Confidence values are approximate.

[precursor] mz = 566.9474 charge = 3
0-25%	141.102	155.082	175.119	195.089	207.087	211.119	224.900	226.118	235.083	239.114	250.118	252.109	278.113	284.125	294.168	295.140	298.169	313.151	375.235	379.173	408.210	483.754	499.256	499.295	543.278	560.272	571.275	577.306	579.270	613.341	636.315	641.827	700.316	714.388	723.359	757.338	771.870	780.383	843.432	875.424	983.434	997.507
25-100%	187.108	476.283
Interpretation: RHNYEGVETHTSLR - 0.99
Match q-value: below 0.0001
Fragment assignments: y1 (175.119); y3 (375.235); y4 (476.283); y5 (613.341); y6 (714.388); y7 (843.432); y13 2+ (771.870); b2 (294.168); b3 (408.210); b4 (571.275); b5 (700.316); b6 (757.338); b6 2+ (379.173); y5-H2O 2+ (298.169); a4 (543.278)

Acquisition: The workflow contained no protease digestion step. The mass spectrometer used for acquisition was Q Exactive.